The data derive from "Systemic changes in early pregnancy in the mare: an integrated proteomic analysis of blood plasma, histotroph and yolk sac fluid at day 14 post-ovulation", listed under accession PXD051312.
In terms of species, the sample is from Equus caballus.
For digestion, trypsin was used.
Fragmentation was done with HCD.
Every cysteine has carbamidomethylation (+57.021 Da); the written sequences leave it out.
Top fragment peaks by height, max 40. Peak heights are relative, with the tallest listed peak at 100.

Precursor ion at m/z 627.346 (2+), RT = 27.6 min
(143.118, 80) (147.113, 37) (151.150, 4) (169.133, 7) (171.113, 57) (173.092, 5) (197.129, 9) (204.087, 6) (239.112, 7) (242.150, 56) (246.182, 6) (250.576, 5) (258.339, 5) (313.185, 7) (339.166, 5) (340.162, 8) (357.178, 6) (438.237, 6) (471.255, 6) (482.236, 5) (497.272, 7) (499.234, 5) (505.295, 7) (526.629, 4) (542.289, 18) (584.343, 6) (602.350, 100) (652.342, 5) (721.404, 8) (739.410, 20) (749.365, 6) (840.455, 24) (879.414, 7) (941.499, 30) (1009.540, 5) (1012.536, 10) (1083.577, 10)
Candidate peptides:
1. GLAATTHPTASVK (confidence 0.99)
Mods: none; Chemical formula: C54H92N16O18; Bond coverage: 9 of 12; From protein: Hexokinase-2 (HK2, A2PYL6); Species: Equus caballus; Measured neutral mass: 1252.677 Da; Residues the ladder does not order: G1-L2, T9-S11
Marked peaks: 143.118: a2, 147.113: y1, 171.113: b2, 173.092: internal AT, 239.112: internal TH, 242.150: b3, 246.182: y2, 313.185: b4, 340.162: internal TTH, 357.178: internal PTAS, 471.255: y9++, 497.272: b6-H2O, 505.295: y5, 542.289: y11++, 584.343: y6-H2O, 602.350: y6, 652.342: b7, 721.404: y7-H2O, 739.410: y7, 840.455: y8, 941.499: y9, 1012.536: y10, 1083.577: y11